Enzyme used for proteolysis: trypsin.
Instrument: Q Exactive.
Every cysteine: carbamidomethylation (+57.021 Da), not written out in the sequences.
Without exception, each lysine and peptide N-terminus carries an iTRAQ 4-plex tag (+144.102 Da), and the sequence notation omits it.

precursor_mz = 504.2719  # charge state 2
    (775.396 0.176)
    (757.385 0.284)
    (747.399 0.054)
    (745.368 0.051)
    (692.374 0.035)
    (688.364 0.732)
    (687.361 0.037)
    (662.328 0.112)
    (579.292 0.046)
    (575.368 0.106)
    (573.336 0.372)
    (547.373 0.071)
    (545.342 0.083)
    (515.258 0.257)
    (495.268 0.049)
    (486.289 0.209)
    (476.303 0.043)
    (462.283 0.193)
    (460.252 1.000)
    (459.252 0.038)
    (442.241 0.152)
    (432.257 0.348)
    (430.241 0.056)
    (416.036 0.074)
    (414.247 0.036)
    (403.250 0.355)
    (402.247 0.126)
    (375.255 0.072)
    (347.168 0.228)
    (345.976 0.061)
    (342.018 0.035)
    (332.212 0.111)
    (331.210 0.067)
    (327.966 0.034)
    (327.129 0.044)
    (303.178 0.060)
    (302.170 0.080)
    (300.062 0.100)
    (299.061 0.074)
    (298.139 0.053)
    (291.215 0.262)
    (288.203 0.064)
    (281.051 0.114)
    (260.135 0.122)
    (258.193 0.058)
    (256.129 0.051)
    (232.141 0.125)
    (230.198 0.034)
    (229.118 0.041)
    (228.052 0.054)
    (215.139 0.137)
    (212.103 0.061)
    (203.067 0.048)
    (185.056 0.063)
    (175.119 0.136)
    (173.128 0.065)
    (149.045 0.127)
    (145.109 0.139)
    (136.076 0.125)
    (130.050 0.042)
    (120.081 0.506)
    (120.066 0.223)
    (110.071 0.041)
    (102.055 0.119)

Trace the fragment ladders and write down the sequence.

Precursor neutral mass is 1006.529 Da (m/z 504.2719, charge state 2+).

The b ladder begins at 1.007 (a proton) and is read from the N-terminus:
b1 260.135: +259.128 = D with the terminal +144.10
b2 347.168: +87.033 = S
b3 460.252: +113.084 = L/I
b4 573.336: +113.084 = L/I
b5 688.364: +115.028 = D
b6 775.396: +87.032 = S
From the last b ion up to MH+ less water: 214.13 = a gap that may be L/I + T (this step gives no order)

That gives DSLLDS<214.13>; these steps do not settle the rest. L = Leu or Ile.

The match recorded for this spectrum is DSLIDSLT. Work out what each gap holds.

LT accounts for the 214.13 gap (calc. 214.132).
Its calculated mass is 1006.530 Da, and the precursor gives 1006.529.

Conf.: firm
Fragment ions: 460.252 b3, 688.364 b5, 573.336 b4, 432.257 a3, 757.385 b6-H2O, 347.168 b2, 120.066 y1, 775.396 b6, 442.241 b3-H2O, 145.109 intact tag, 215.139 y2-H2O, 232.141 a1, 260.135 b1, 102.055 y1-H2O, 545.342 a4, 302.170 y3-H2O, 185.056 int. DS-H2O, 747.399 a6, 495.268 prec-H2O++, 203.067 int. DS, 229.118 int. ID